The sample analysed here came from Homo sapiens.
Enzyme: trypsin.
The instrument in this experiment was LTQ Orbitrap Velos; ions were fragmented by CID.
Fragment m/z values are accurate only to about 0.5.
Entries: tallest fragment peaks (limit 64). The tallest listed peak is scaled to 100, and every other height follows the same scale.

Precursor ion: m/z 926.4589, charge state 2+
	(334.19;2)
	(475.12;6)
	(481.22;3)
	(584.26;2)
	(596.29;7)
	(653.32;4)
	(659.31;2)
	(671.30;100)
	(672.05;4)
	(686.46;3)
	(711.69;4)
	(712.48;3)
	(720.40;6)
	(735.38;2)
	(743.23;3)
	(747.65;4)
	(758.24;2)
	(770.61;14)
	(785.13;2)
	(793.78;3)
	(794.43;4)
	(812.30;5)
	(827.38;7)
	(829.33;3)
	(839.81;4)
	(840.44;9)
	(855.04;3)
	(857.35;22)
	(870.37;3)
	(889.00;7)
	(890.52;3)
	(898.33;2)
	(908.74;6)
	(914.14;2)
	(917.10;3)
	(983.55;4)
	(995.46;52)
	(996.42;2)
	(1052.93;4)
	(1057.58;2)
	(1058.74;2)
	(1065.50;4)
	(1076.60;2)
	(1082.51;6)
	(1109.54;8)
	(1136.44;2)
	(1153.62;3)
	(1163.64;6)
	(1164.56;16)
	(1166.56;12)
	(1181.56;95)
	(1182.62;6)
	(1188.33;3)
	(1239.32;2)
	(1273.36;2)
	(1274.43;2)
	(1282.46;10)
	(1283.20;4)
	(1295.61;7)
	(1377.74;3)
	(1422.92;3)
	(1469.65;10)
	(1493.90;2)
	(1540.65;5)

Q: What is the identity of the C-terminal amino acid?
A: G, that is, glycine.

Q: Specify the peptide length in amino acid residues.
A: Length: 17 residues.

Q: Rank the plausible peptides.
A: {"VVIAC[Propionamide]EGNPQVPVHFDG": "90%"}

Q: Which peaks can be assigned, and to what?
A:
mz,ion
671.30,y6
1181.56,b11
995.46,y9
857.35,b8
1164.56,b11-NH3
770.61,y14^2 or y7
1166.56,y11
1469.65,y13
840.44,b8-NH3
1109.54,y10
827.38,y15^2
1295.61,y12
1082.51,b10
475.12,y4
1163.64,b11-H2O
1182.62,b11 isotope
1540.65,y14
653.32,y6-H2O
1065.50,b10-NH3
1377.74,b13
686.46,b6
1153.62,a11
743.23,b7
996.42,y9 isotope
735.38,y13^2

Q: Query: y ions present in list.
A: y4, y6, y9, y10, y11, y12, y13, y14 and y15.